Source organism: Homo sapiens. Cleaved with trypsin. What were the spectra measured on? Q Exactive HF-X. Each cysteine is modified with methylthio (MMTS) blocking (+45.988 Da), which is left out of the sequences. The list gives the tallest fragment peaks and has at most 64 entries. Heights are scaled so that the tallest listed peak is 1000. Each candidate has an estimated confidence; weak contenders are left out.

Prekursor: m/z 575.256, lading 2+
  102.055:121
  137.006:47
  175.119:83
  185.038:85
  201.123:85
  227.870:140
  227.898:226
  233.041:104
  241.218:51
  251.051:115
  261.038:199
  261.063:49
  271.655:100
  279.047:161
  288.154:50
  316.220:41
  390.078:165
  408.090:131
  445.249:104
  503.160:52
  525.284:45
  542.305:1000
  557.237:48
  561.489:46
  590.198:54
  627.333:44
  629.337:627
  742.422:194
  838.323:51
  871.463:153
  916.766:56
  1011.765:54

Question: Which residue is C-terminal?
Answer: That is arginine (R).

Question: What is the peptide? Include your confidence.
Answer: {"ECELSPGVNR": "confident"}

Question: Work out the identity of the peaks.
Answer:
102.055,a_1
175.119,y_1
201.123,int LS
251.051,a_2
261.038,b_2-H2O
271.655,y_5++
279.047,b_2
390.078,b_3-H2O
408.090,b_3
445.249,y_4
503.160,b_4-H2O
525.284,y_5-NH3
542.305,y_5
590.198,b_5-H2O
629.337,y_6
742.422,y_7
871.463,y_8

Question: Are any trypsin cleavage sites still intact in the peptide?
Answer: Count: 0.

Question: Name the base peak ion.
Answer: Peak m/z 542.305 -> y_5: the last 5 residues (PGVNR), charge 1+.